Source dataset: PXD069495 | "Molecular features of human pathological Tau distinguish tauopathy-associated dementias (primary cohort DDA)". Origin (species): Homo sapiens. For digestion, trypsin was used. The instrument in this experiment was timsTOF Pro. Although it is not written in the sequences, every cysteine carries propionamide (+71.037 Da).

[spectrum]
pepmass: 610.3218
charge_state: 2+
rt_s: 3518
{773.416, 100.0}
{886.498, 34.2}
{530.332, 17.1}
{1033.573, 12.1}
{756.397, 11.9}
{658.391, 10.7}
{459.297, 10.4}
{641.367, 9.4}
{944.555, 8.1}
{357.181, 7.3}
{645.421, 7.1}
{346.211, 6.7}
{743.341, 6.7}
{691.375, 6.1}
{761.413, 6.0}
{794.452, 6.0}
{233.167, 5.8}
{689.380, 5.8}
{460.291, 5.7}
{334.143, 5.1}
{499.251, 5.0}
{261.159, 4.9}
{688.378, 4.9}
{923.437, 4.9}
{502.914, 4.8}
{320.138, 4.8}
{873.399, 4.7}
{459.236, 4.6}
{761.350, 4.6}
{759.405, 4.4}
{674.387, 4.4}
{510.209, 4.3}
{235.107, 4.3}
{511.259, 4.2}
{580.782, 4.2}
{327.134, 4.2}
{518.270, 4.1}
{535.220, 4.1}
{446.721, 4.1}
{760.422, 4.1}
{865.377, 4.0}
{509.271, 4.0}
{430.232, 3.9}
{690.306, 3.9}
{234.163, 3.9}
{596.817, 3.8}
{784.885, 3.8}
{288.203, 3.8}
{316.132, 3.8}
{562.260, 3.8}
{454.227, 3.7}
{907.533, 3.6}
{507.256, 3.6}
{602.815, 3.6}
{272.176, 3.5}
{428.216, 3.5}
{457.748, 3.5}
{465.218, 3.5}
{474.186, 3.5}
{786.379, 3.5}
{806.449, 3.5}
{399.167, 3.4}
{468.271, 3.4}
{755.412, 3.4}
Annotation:
int. FI-CO 233.17
int. FI 261.16
b3-H2O 316.13
b3 334.14
y3 346.21
int. IDQ 357.18
int. IDQA 428.22
y4 459.30
y5 530.33
b5 562.26
y6-NH3 641.37
y6 658.39
b6 690.31
b7-H2O 743.34
y7-H2O 755.41
y7-NH3 756.40
b7 761.35
y7 773.42
y8 886.50
y9 1033.57
Top hit: ADFIDQALAQK
P(correct): 99%
Modified residues: none | Formula: C54H86N14O18 | Backbone bonds with an ion: 7 of 10 | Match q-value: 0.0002 | Protein's organism: Homo sapiens | Measured neutral mass: 1218.629 Da